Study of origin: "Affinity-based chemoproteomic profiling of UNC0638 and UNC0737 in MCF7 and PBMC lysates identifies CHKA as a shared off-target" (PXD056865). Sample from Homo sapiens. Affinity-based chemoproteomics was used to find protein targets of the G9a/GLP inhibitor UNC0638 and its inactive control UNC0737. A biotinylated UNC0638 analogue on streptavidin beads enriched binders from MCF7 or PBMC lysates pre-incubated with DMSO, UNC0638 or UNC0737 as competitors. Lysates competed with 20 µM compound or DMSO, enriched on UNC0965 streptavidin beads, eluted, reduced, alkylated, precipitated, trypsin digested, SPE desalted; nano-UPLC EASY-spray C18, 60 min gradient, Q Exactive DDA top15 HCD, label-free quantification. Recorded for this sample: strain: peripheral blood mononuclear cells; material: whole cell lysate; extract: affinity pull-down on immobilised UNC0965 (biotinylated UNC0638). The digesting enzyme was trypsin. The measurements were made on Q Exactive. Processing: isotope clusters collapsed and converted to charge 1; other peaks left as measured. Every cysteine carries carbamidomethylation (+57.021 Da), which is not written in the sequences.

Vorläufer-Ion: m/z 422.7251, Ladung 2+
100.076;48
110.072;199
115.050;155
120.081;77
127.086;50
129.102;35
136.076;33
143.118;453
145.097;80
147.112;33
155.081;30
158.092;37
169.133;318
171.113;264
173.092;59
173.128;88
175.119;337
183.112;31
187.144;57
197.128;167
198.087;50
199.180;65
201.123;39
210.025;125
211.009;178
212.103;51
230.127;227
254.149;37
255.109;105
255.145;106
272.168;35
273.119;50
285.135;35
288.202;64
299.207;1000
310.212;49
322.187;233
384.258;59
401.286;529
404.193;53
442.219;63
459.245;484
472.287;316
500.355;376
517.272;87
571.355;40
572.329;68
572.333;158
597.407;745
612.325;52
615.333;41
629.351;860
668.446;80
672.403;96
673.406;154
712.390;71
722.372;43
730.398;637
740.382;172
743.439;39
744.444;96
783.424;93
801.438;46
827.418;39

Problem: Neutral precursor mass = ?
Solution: 843.436 Da. Working: subtract the proton mass 1.00728 from the m/z, then multiply by 2.

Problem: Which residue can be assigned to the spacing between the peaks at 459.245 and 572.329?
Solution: The interval measures 113.084 and matches leucine or isoleucine (L/I), residue mass 113.084.

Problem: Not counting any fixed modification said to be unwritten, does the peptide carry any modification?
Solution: Yes, the peptide bears carbamylation on the N-terminus.

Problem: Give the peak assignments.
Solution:
mz,ion
175.119,y(1)+ +R
322.187,y(2)+ +F
459.245,y(3)+ +H
572.329,y(4)+ +L
629.351,y(5)+ +G
730.398,y(6)+ +T
115.050,b(1)+ +[Carbamyl]-A
273.119,b(3)+ +TG
158.092,y(1)-NH3+
442.219,y(3)-NH3+
612.325,y(5)-NH3+
712.390,y(6)-H2O+
198.087,b(2)-H2O+
255.109,b(3)-H2O+
110.072,H immonium
120.081,F immonium

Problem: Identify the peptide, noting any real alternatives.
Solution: [Carbamyl]-ATGLHFR 0.90

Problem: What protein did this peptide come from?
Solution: Ras GTPase-activating-like protein IQGAP1 (IQGAP1, P46940), residues 105 to 111 (not unique: other genes encoding it, 1).